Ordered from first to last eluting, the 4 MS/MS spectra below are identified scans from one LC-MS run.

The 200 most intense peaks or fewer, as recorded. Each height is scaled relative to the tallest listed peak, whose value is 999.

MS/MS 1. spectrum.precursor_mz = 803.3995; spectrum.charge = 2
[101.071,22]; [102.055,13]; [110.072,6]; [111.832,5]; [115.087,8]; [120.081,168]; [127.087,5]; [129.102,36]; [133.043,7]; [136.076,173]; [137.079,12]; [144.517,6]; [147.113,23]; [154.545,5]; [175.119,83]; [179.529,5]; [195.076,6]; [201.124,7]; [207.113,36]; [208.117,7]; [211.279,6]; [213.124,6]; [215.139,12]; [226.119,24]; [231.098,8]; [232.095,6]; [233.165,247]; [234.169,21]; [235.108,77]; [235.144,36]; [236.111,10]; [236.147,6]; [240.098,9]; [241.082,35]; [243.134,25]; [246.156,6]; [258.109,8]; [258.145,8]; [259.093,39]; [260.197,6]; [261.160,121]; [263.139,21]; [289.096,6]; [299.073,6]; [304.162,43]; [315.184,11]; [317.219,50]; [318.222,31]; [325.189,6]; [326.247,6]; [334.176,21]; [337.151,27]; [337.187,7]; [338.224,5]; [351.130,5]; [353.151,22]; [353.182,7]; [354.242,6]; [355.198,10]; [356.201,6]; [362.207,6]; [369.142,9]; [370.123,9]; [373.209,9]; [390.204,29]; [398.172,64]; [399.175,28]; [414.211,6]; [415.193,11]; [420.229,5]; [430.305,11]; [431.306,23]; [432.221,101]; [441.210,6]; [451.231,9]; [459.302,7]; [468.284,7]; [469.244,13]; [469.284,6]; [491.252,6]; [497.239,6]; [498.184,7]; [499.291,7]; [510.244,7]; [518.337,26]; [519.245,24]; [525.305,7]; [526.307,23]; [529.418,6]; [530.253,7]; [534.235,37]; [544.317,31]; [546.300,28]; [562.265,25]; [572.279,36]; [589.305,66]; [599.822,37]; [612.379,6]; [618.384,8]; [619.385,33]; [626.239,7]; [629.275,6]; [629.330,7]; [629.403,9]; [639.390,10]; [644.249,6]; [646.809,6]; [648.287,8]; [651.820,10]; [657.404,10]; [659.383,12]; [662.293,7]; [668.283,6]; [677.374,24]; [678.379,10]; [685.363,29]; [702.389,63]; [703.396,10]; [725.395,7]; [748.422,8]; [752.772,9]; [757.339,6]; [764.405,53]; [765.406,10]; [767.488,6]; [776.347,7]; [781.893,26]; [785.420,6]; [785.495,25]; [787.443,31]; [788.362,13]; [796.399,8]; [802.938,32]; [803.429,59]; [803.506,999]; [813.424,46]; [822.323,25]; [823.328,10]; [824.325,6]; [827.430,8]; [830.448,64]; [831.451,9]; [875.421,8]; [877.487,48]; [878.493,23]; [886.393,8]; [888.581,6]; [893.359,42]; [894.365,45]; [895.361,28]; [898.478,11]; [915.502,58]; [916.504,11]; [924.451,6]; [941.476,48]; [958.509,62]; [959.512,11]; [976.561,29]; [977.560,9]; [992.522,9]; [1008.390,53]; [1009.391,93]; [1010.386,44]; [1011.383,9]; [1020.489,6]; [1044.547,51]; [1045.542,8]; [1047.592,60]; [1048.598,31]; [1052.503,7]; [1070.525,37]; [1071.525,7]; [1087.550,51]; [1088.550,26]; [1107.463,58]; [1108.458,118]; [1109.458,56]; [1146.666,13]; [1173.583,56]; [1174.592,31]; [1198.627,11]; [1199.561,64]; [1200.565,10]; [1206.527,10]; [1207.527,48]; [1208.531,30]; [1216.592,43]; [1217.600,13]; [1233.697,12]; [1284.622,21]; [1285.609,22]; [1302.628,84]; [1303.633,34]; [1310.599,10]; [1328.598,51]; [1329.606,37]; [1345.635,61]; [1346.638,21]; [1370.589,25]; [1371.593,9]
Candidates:
* FLEEEQQLRQ(deam)ER: confident
Monoisotopic mass: 1604.7794 Da
Species: Homo sapiens
Order taken from the database: F1-L2
Peak identities: [(101.071, "imm(Q)"), (102.055, "imm(E)"), (120.081, "imm(F)"), (175.119, "y1+"), (215.139, "LE-CO internal"), (231.098, "EE-CO internal"), (233.165, "a2+"), (234.169, "a2+ isotope"), (240.098, "EQ-H2O internal"), (241.082, "EE-H2O internal"), (243.134, "LE internal"), (258.109, "EQ internal"), (259.093, "EE internal"), (261.160, "b2+"), (304.162, "y2+"), (362.207, "a3+"), (390.204, "b3+"), (415.193, "y3-H2O+"), (491.252, "a4+"), (519.245, "b4+"), (526.307, "QQLR internal"), (572.279, "y4-NH3+"), (589.305, "y4+"), (648.287, "b5+"), (651.820, "b10++"), (685.363, "y5-NH3+"), (702.389, "y5+"), (703.396, "y5+ isotope"), (776.347, "b6+"), (813.424, "y6-NH3+"), (830.448, "y6+"), (831.451, "y6+ isotope"), (886.393, "b7-H2O+"), (941.476, "y7-NH3+"), (958.509, "y7+"), (959.512, "y7+ isotope"), (1070.525, "y8-NH3+"), (1071.525, "y8-NH3+ isotope"), (1087.550, "y8+"), (1088.550, "y8+ isotope"), (1173.583, "b9+"), (1174.592, "b9+ isotope"), (1199.561, "y9-NH3+"), (1200.565, "y9-NH3+ isotope"), (1216.592, "y9+"), (1217.600, "y9+ isotope"), (1284.622, "b10-H2O+"), (1285.609, "b10-NH3+"), (1302.628, "b10+"), (1303.633, "b10+ isotope"), (1328.598, "y10-NH3+"), (1329.606, "y10-NH3+ isotope"), (1345.635, "y10+"), (1346.638, "y10+ isotope")]

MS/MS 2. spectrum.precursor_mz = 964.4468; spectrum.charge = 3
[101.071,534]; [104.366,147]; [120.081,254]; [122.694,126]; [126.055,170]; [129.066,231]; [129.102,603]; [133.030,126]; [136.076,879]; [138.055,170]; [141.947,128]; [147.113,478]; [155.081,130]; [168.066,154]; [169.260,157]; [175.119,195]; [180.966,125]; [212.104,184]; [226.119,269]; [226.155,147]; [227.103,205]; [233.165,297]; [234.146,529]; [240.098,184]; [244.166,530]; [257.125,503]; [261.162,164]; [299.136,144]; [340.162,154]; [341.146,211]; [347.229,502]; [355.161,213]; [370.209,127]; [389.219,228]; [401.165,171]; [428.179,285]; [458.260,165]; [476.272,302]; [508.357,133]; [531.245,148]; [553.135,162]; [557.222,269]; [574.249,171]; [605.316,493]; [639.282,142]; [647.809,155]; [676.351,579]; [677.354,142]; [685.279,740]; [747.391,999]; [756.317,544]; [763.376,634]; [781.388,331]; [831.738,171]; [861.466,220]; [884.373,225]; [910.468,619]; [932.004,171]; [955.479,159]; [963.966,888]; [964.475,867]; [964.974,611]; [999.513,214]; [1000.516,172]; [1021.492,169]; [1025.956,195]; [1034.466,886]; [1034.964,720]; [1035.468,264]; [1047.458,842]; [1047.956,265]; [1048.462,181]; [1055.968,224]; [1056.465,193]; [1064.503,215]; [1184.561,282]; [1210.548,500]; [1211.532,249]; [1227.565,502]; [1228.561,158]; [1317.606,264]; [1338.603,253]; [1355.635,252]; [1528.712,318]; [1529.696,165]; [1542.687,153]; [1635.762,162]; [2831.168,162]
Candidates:
* FIQQTYPSGGEEQAQYC(cam)R(cit)AAEELSK: confident
Monoisotopic mass: 2890.3080 Da
Species: Homo sapiens
Order taken from the database: F1-I2, Q4-Y6, P7-A14, C17-R18
Peak identities: [(101.071, "imm(Q)"), (120.081, "imm(F)"), (129.102, "y1-H2O+"), (136.076, "imm(Y)"), (147.113, "y1+"), (233.165, "a2+"), (234.146, "y2+"), (257.125, "QQ internal"), (261.162, "b2+"), (299.136, "PSGG internal"), (347.229, "y3+"), (370.209, "IQQ internal"), (389.219, "b3+"), (401.165, "AAEE internal"), (428.179, "PSGGE internal"), (458.260, "y4-H2O+"), (476.272, "y4+"), (557.222, "PSGGEE internal"), (605.316, "y5+"), (676.351, "y6+"), (677.354, "y6+ isotope"), (747.391, "y7+"), (763.376, "b6-H2O+"), (781.388, "b6+"), (1055.968, "y19++"), (1056.465, "y19++ isotope"), (1064.503, "y9+"), (1210.548, "y10-NH3+"), (1227.565, "y10+"), (1228.561, "y10+ isotope"), (1338.603, "y11-NH3+"), (1355.635, "y11+")]

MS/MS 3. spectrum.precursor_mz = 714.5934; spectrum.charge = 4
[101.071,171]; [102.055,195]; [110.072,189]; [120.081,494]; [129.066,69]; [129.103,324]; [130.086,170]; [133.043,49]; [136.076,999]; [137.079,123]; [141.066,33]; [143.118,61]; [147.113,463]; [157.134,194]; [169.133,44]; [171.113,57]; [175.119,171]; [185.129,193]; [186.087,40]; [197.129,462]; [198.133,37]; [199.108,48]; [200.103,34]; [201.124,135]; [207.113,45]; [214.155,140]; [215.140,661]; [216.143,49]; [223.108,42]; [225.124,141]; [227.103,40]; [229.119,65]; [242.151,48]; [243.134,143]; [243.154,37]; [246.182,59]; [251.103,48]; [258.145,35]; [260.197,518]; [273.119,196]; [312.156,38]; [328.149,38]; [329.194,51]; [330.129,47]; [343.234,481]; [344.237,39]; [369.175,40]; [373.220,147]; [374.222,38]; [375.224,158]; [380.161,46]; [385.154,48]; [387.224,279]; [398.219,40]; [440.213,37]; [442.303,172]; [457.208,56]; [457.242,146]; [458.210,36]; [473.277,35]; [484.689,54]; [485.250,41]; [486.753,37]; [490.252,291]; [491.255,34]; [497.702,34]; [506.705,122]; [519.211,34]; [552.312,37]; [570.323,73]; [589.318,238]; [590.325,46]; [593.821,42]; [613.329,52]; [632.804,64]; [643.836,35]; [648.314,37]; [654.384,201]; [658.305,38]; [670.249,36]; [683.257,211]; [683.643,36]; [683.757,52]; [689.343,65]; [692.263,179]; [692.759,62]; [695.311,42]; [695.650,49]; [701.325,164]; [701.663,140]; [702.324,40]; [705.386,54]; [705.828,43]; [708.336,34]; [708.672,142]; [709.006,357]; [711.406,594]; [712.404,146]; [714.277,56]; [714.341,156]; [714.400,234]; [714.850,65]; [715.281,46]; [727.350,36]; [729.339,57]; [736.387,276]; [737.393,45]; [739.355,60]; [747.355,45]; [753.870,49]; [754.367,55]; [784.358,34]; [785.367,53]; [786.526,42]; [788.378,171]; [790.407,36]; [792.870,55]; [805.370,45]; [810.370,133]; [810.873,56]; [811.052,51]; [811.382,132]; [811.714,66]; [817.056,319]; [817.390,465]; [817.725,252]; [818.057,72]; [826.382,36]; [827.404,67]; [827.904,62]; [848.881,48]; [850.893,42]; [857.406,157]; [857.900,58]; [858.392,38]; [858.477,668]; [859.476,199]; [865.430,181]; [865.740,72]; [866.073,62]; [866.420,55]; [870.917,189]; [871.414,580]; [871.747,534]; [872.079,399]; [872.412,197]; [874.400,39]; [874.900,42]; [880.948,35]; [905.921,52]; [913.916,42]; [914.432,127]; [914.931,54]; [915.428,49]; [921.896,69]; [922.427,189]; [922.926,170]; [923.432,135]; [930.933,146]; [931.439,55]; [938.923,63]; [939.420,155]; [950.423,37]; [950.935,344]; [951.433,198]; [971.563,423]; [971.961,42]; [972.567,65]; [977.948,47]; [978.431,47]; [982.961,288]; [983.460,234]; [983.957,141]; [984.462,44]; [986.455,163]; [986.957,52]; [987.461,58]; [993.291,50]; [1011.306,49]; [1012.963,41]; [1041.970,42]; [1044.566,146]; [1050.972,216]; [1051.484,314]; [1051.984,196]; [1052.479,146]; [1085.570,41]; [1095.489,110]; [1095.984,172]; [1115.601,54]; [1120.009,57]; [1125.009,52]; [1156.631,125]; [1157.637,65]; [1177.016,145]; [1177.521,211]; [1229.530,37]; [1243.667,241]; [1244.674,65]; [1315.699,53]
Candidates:
* ELYSFLHHQNRYGSEQEFVDDLK picked at isotope +1: probable
Monoisotopic mass: 2853.3358 Da
Species: Homo sapiens
Order taken from the database: E1-L2, S4-L6, Q9-Q16
Peak identities: [(101.071, "imm(Q)"), (102.055, "a1+"), (110.072, "imm(H)"), (120.081, "imm(F)"), (129.103, "y1-H2O+"), (130.086, "y1-NH3+"), (136.076, "imm(Y)"), (137.079, "imm(Y) isotope"), (147.113, "y1+"), (201.124, "DL-CO internal"), (215.140, "a2+"), (216.143, "a2+ isotope"), (223.108, "YS-CO internal"), (225.124, "b2-H2O+"), (229.119, "DL internal"), (243.134, "b2+"), (251.103, "YS internal"), (260.197, "y2+"), (330.129, "VDD internal"), (375.224, "y3+"), (398.219, "FLH internal"), (485.250, "SFLH internal"), (490.252, "y4+"), (491.255, "y4+ isotope"), (589.318, "y5+"), (590.325, "y5+ isotope"), (701.325, "y17+++"), (701.663, "y17+++ isotope"), (714.341, "p++++"), (736.387, "y6+"), (737.393, "y6+ isotope"), (817.056, "y20+++"), (817.390, "y20+++ isotope"), (817.725, "y20+++ 2nd isotope"), (818.057, "y20+++ 3rd isotope"), (865.430, "y7+"), (871.414, "y21+++"), (871.747, "y21+++ isotope"), (872.079, "y21+++ 2nd isotope"), (872.412, "y21+++ 3rd isotope"), (905.921, "y15-NH3++"), (914.432, "y15++"), (914.931, "y15++ isotope"), (915.428, "y15++ 2nd isotope"), (922.427, "b15-H2O++"), (922.926, "b15-H2O++ isotope"), (923.432, "b15-H2O++ 2nd isotope"), (982.961, "y16++"), (983.460, "y16++ isotope"), (983.957, "y16++ 2nd isotope"), (984.462, "y16++ 3rd isotope"), (986.455, "b16-H2O++"), (986.957, "b16-H2O++ isotope"), (987.461, "b16-H2O++ 2nd isotope"), (1050.972, "b17-H2O++"), (1051.484, "y17++"), (1051.984, "y17++ isotope"), (1052.479, "y17++ 2nd isotope"), (1125.009, "b18-NH3++")]

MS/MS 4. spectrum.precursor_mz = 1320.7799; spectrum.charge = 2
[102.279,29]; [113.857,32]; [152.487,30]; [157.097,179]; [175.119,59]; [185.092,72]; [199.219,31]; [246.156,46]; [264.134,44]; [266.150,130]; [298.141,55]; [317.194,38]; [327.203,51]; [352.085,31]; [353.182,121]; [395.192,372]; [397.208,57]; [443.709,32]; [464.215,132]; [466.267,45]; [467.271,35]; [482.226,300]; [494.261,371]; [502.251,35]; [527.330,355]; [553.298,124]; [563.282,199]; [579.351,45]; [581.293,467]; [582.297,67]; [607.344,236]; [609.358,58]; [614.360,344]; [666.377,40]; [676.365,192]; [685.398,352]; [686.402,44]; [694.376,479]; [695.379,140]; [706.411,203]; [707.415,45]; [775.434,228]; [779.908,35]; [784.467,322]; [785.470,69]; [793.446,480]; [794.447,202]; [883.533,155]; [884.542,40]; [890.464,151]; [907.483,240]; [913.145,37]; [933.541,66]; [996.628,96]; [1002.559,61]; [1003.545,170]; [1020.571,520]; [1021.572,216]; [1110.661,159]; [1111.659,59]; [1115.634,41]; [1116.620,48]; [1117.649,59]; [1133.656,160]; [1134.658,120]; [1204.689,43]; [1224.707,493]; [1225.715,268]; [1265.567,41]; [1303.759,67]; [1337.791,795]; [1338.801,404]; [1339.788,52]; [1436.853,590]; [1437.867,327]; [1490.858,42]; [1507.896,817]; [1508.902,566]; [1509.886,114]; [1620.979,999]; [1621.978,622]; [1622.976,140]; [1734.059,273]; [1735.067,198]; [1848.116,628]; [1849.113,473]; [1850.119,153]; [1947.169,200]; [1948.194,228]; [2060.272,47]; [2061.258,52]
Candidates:
* SPPAEVLVNIIAVLNNLVVASPIAAR: confident
Monoisotopic mass: 2639.5374 Da
Species: Homo sapiens
Order taken from the database: S1-P2, P3-A4, P22-I23
Peak identities: [(157.097, "a2+"), (175.119, "y1+"), (185.092, "b2+"), (246.156, "y2+"), (264.134, "b3-H2O+"), (266.150, "PPA internal"), (298.141, "PAE internal"), (317.194, "y3+"), (327.203, "LVN internal"), (353.182, "b4+"), (395.192, "PPAE internal"), (397.208, "PAEV internal"), (464.215, "b5-H2O+"), (482.226, "b5+"), (494.261, "PPAEV internal"), (527.330, "y5+"), (553.298, "a6+"), (563.282, "b6-H2O+"), (581.293, "b6+"), (582.297, "b6+ isotope"), (607.344, "PPAEVL internal"), (609.358, "PAEVLV internal"), (614.360, "y6+"), (666.377, "a7+"), (676.365, "b7-H2O+"), (685.398, "y7+"), (686.402, "y7+ isotope"), (694.376, "b7+"), (695.379, "b7+ isotope"), (775.434, "b8-H2O+"), (784.467, "y8+"), (785.470, "y8+ isotope"), (793.446, "b8+"), (794.447, "b8+ isotope"), (883.533, "y9+"), (884.542, "y9+ isotope"), (890.464, "b9-NH3+"), (907.483, "b9+"), (996.628, "y10+"), (1002.559, "b10-H2O+"), (1003.545, "b10-NH3+"), (1020.571, "b10+"), (1021.572, "b10+ isotope"), (1110.661, "y11+"), (1111.659, "y11+ isotope"), (1115.634, "b11-H2O+"), (1116.620, "b11-NH3+"), (1133.656, "b11+"), (1134.658, "b11+ isotope"), (1204.689, "b12+"), (1224.707, "y12+"), (1225.715, "y12+ isotope"), (1303.759, "b13+"), (1337.791, "y13+"), (1338.801, "y13+ isotope"), (1436.853, "y14+"), (1437.867, "y14+ isotope"), (1490.858, "y15-NH3+"), (1507.896, "y15+"), (1508.902, "y15+ isotope"), (1620.979, "y16+"), (1621.978, "y16+ isotope"), (1622.976, "y16+ 2nd isotope"), (1734.059, "y17+"), (1735.067, "y17+ isotope"), (1848.116, "y18+"), (1849.113, "y18+ isotope"), (1850.119, "y18+ 2nd isotope"), (1947.169, "y19+"), (2060.272, "y20+"), (2061.258, "y20+ isotope")]

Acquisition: The biological material was derived from Homo sapiens. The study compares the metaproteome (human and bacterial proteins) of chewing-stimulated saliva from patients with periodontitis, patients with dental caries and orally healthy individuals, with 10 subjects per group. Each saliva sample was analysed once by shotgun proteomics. Sample details: material: stimulated saliva; extract: LysC and trypsin digest; method: nano-LC C18 reversed phase, Q Exactive HF, top12 DDA HCD. Protein cleavage by trypsin. Fragmentation mode: HCD.